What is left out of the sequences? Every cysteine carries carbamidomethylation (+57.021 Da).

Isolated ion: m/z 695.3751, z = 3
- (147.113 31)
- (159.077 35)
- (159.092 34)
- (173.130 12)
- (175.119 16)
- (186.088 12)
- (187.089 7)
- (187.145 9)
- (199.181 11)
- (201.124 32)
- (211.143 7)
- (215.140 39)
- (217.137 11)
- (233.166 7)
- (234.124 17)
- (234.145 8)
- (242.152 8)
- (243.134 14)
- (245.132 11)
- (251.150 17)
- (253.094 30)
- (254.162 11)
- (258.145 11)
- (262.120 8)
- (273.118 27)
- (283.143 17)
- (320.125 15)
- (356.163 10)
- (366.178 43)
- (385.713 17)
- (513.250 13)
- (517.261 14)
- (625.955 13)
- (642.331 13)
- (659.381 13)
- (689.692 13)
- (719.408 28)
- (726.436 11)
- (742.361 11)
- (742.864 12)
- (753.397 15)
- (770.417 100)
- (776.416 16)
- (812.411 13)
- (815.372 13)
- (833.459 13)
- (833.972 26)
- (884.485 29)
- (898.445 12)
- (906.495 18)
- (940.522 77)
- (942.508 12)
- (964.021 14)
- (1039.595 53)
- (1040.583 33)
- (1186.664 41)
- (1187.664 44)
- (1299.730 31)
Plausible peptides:
1. SANFLDHLFVGIPRPSGEK - near certain
Chemical formula: C95H146N26O27
Theoretical neutral mass: 2083.0851 Da
Mass error: +8.8 ppm
Explained intensity: 57%
Backbone bonds with an ion: 10 of 18
From protein: T-cell immunomodulatory protein (Itfg1, Q99KW9)
Position in protein: 506-524
Order not shown by the fragments: S1-A2, F4-L5, D6-H7, G11-I12, P13-R14, P15-E18
What each peak is: 147.113 [y1]; 517.261 [y5]; 770.417 [y7]; 385.713 [y7++]; 940.522 [y9]; 1039.595 [y10]; 1186.664 [y11]; 1299.730 [y12]; 776.416 [y14++]; 906.495 [y16++]; 159.077 [b2]; 273.118 [b3]; 898.445 [b8]; 258.145 [y2-H2O]; 753.397 [y7-NH3]; 689.692 [parent-NH3+++]; 186.088 [AN internal]; 211.143 [IP internal]; 234.124 [NF-CO internal]; 251.150 [HL internal]; 253.094 [DH internal]; 254.162 [PR internal]; 262.120 [NF internal]; 366.178 [LDH internal]; 1187.664 [y11 isotope]

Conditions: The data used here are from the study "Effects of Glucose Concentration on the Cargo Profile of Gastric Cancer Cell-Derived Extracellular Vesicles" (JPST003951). Sample origin: Mus musculus. Recorded for this sample: strain: GAN-KP gastric cancer cells; material: extracellular vesicles from conditioned medium. Protein cleavage by trypsin. Measurements were performed with Q Exactive as the instrument.